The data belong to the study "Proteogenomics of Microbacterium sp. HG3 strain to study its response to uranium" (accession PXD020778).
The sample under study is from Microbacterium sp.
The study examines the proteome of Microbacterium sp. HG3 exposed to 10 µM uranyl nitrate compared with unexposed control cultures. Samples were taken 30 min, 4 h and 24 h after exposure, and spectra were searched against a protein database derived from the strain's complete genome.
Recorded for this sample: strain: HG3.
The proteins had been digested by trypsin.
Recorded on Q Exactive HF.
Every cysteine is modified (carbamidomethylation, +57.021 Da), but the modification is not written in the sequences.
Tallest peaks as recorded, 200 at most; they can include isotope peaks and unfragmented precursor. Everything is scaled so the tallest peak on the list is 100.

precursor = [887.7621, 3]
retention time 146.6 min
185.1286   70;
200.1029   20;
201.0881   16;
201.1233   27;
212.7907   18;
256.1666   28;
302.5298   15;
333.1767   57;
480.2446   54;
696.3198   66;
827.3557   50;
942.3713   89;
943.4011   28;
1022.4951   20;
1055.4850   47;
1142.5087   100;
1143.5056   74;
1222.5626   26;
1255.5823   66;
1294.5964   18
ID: ALAEFLFDDEAALISLDMSEFGEK
ID confidence: 99%
Molecular formula: C120H181N25O41S
Calculated monoisotopic mass: 2660.2568 Da
Matched intensity: 89%
Cleavages seen: 12 of 23
Measured neutral mass: 2660.264 Da
Order not fixed by the main ion series: A1-L2, E4-D9, E10-A11, A12-L13, S19-E20, G22-K24
Peaks accounted for: b2 (185.1286) | internal AE (201.0881) | internal IS (201.1233) | b3 (256.1666) | y3 (333.1767) | y4 (480.2446) | y6 (696.3198) | y7 (827.3557) | y8 (942.3713) | b9 (1022.4951) | y9 (1055.4850) | y10 (1142.5087) | y10 iso1 (1143.5056) | b11 (1222.5626) | y11 (1255.5823)